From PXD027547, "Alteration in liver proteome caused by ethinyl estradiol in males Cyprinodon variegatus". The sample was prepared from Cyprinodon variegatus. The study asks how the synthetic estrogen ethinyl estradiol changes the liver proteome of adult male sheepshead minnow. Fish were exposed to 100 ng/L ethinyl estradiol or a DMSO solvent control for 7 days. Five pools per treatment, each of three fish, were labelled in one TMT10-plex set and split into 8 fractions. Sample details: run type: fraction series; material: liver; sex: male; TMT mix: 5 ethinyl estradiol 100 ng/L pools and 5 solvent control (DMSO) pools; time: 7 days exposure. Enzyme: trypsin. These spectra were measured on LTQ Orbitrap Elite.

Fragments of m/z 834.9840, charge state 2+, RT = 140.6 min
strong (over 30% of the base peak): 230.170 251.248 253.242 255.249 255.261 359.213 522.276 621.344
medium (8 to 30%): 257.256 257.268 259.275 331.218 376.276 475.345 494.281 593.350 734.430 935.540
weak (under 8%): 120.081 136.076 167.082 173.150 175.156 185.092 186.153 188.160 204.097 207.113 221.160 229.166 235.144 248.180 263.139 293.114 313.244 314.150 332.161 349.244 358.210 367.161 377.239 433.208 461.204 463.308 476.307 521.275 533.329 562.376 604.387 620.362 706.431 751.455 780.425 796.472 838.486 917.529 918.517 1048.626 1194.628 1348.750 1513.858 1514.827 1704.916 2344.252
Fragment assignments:
y1 +K(+229.16) 376.276
y2 +V 475.345
y3 +E 604.387
y4 +F 751.455
y5 +S 838.486
y6 +P 935.540
y7 +L 1048.626
b1 +(+229.16)-E 359.213
b2 +Y 522.276
b3 +V 621.344
b4 +L 734.430
b6 +PS 918.517
b8 +FE 1194.628
y6-H2O 917.529
a1 331.218
a2 494.281
a3 593.350
a4 706.431
internal PSF-H2O 314.150
internal PSF 332.161
internal PSFE 461.204
imm(F) 120.081
imm(Y) 136.076
whole tag 230.170
Rank 1: (+229.16)-EYVLPSFEVK(+229.16)
Match probability: 99%
PTMs: a TMT 6/10/11-plex tag on the N-terminus and a TMT 6/10/11-plex tag on K10 | Elemental formula: C74[13C]8H127N13[15N]2O21 | Precursor error: -0.3 ppm | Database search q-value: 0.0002 | Measured neutral mass: 1667.953 Da | Order not fixed by the main ion series: none
Looks chimeric with: (+229.16)-FVGIK(+229.16)DDDQLDSFVSK(+229.16)/3 at m/z 834.14, with y2 463.308, b2 476.307, b3 533.329, y3 562.376, y5 796.472, b8 1348.750, b11 1704.916